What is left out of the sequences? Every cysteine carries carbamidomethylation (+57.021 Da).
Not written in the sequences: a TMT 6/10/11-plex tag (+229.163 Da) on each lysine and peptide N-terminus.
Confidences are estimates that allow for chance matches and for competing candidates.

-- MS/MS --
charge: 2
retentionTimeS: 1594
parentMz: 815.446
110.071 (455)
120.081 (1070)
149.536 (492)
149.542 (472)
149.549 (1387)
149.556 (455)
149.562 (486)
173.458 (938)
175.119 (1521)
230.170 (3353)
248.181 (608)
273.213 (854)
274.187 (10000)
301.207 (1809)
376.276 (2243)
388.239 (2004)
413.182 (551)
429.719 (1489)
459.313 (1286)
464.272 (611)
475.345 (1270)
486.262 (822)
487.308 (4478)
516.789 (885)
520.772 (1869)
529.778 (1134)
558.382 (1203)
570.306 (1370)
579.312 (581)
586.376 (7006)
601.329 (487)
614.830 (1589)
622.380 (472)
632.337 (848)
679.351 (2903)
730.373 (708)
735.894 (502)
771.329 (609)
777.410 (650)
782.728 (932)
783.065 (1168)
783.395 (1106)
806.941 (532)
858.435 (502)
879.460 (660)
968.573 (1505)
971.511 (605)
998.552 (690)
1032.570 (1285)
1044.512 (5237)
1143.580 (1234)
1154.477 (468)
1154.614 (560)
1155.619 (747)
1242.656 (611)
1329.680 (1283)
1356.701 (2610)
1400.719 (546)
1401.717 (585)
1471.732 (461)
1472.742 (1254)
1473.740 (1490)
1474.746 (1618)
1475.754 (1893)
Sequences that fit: {"ASVVPWETAADVR": 0.99}
Modifications: only the fixed ones
Formula: C70[13C]4H117N18[15N]O22
Calculated mass: 1628.8725 Da
Explained intensity: 51%
Residues the ladder does not order: P5-E7, T8-D11
Explained peaks:
* 175.119 = y1
* 230.170 = intact tag
* 273.213 = a1
* 274.187 = y2
* 301.207 = b1
* 388.239 = b2
* 413.182 = PWE internal
* 459.313 = a3
* 487.308 = b3
* 558.382 = a4
* 586.376 = b4
* 632.337 = y6
* 998.552 = b7
* 1044.512 = y9
* 1143.580 = y10
* 1242.656 = y11
* 1329.680 = y12
* 1356.701 = b11

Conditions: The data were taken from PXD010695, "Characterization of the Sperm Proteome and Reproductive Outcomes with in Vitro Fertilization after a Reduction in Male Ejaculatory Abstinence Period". Derived from Homo sapiens. Sample details: material: sperm from semen; clinical group: normal. Proteins were proteolysed with trypsin. Fragmentation was carried out by HCD, with Orbitrap Fusion as the instrument.